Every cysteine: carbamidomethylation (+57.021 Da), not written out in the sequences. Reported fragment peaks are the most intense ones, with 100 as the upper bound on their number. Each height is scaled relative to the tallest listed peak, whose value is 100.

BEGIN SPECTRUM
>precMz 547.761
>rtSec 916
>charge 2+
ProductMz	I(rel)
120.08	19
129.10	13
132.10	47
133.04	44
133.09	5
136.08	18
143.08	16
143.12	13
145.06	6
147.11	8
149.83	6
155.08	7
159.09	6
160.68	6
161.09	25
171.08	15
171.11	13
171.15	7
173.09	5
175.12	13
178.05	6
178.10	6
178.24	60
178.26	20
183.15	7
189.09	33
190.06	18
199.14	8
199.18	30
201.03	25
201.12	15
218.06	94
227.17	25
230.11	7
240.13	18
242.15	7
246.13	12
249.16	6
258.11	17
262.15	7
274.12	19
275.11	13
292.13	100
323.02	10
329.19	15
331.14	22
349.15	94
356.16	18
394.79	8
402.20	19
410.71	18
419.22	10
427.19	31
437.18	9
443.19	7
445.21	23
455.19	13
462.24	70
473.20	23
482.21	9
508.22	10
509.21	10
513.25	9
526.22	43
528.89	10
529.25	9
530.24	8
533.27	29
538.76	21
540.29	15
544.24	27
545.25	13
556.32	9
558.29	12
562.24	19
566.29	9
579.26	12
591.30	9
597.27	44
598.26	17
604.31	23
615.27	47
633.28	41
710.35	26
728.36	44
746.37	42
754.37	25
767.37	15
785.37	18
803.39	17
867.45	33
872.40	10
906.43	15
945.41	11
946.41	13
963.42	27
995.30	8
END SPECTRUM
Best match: STSGGTAALGCL, 0.99
Modifications: only the fixed ones
Elemental formula: C43H75N13O18S
Monoisotopic mass: 1093.5074 Da
Share of listed intensity explained: 53%
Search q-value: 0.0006
Residues whose order the peaks leave open: S1-T2, S3-T6
Assignments:
m/z 132.10: y_1
m/z 292.13: y_2
m/z 349.15: y_3
m/z 462.24: y_4
m/z 533.27: y_5
m/z 604.31: y_6
m/z 906.43: y_10
m/z 189.09: b_2
m/z 562.24: b_7
m/z 633.28: b_8
m/z 746.37: b_9
m/z 803.39: b_10
m/z 963.42: b_11
m/z 274.12: y_2-18
m/z 331.14: y_3-18
m/z 171.08: b_2-18
m/z 258.11: b_3-18
m/z 544.24: b_7-18
m/z 615.27: b_8-18
m/z 728.36: b_9-18
m/z 785.37: b_10-18
m/z 945.41: b_11-18
m/z 161.09: a_2
m/z 538.76: parent-18^2
m/z 143.08: int AA
m/z 143.12: int LG-28
m/z 145.06: int SG
m/z 155.08: int TA-18
m/z 171.11: int LG
m/z 173.09: int TA
m/z 190.06: int GC-28
m/z 218.06: int GC
m/z 242.15: int ALG
m/z 133.04: imm. C(cam)
m/z 946.41: b_11-18+i

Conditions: Organism: Homo sapiens. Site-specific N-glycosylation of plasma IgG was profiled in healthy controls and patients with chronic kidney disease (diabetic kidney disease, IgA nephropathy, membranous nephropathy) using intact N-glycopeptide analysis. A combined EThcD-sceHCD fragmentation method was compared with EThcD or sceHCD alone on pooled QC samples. Conditions of this sample: run type: pooled QC. Cleaved with trypsin. How were the spectra acquired? On Orbitrap Fusion Lumos, using HCD.